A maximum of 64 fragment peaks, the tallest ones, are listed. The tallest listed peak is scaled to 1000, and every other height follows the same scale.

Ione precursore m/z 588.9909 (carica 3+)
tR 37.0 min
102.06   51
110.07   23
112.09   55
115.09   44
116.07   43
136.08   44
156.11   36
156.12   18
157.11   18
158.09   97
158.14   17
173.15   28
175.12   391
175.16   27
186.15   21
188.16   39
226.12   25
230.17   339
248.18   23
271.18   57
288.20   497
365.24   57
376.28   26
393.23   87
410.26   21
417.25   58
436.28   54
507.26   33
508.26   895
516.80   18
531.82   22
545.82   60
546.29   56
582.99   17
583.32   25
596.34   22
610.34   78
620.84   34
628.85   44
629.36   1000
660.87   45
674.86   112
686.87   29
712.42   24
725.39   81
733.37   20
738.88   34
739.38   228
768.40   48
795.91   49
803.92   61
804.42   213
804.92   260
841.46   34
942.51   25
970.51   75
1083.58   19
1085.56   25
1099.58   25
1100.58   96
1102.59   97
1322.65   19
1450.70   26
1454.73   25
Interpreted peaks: 629.36 (y8^2), 508.26 (b2), 288.20 (y2), 175.12 (y1), 230.17 (cleaved tag), 739.38 (b8^2), 674.86 (b7^2), 158.09 (y1-17), 393.23 (b1), 610.34 (b6^2), 970.51 (internal PQK(tmt)EEE), 545.82 (b5^2), 417.25 (y3), 365.24 (a1), 271.18 (y2-17), 546.29 (y4), 112.09 (immonium R-17), 102.06 (immonium E), 136.08 (immonium Y), 841.46 (internal PQK(tmt)EE), 620.84 (y8-17^2), 686.87 (y9^2), 226.12 (internal PQ), 583.32 (prec-18^3 M+1), 712.42 (internal PQK(tmt)E), 733.37 (b4), 516.80 (y6^2), 157.11 (y1-18), 582.99 (prec-18^3)
Sequence: (tmt)-YDPQK(tmt)EEELR
Confidence: 99%
Calculated mass: 1763.9460 Da; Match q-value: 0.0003; Measured neutral mass: 1763.951 Da; Residues whose order the peaks leave open: P3-Q4

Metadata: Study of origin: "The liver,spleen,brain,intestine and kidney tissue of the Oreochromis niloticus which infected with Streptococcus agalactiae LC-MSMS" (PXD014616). The sample was prepared from Oreochromis niloticus niloticus. Proteolysis was carried out with trypsin. MS2 spectra: HCD, acquired on Q Exactive.